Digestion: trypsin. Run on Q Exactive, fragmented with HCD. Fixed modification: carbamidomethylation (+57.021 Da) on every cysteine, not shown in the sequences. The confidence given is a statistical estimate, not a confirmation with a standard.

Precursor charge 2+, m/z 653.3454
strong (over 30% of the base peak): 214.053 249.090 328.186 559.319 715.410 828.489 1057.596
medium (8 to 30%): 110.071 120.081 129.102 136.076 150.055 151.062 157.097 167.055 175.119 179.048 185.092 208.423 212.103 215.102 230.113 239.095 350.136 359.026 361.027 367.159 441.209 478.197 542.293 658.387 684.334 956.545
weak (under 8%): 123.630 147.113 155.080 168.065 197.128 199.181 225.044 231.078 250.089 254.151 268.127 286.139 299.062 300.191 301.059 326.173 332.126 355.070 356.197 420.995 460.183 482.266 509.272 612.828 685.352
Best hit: TM(+15.99)TQLGVPSTVR
Match probability: 0.99
Competing matches: none
Mods: oxidation on M2 | Theoretical neutral mass: 1304.6758 Da | Share of listed intensity explained: 55% | Backbone bonds with an ion: 7 of 11 | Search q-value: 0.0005 | Neutral mass: 1304.676 Da
Peaks accounted for: internal GV-CO = 129.102, internal GV = 157.097, y1 = 175.119, b2-CH4SO = 185.092, internal VP = 197.128, internal TQ-H2O = 212.103, internal TQ = 230.113, b2-H2O = 231.078, b2 = 249.090, internal GVP = 254.151, b3-CH4SO = 286.139, b3-H2O = 332.126, b3 = 350.136, b4-H2O = 460.183, b4 = 478.197, y5-NH3 = 542.293, y5 = 559.319, y6 = 658.387, y7 = 715.410, y8 = 828.489, y9 = 956.545, y10 = 1057.596